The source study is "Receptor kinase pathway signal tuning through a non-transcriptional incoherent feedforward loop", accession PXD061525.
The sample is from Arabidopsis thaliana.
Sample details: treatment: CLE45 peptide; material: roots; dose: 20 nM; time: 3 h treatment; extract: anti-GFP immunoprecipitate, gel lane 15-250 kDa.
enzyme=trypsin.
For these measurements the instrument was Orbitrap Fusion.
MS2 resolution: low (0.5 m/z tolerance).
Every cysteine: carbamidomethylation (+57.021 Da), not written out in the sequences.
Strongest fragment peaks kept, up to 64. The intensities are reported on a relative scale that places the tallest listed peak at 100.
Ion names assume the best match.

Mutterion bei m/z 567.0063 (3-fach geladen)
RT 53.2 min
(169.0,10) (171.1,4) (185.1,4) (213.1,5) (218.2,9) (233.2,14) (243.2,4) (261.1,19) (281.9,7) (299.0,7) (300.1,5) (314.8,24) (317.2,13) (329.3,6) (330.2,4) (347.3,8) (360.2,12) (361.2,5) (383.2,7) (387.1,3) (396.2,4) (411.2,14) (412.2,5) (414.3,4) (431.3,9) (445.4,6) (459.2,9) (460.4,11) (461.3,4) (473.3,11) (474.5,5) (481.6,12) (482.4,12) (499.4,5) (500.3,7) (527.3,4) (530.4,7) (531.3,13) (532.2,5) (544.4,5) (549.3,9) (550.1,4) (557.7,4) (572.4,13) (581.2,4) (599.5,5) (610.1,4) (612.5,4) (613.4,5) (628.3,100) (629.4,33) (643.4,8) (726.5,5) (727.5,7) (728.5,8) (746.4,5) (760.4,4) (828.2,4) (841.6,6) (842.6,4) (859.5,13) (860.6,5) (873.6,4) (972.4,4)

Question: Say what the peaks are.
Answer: 628.3 y6, 629.4 y6 isotope, 314.8 y6++, 261.1 b2, 233.2 a2, 572.4 b5, 531.3 y5, 859.5 b8, 360.2 b3, 460.4 y4, 473.3 b4, 218.2 y2, 347.3 y3, 643.4 b6, 727.5 y7, 329.3 y3-H2O, 860.6 b8 isotope, 532.2 y5 isotope, 726.5 b7-H2O, 474.5 b4 isotope, 461.3 y4 isotope, 243.2 b2-H2O

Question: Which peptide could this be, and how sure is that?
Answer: LFVIVATDLVPALEAK - 99%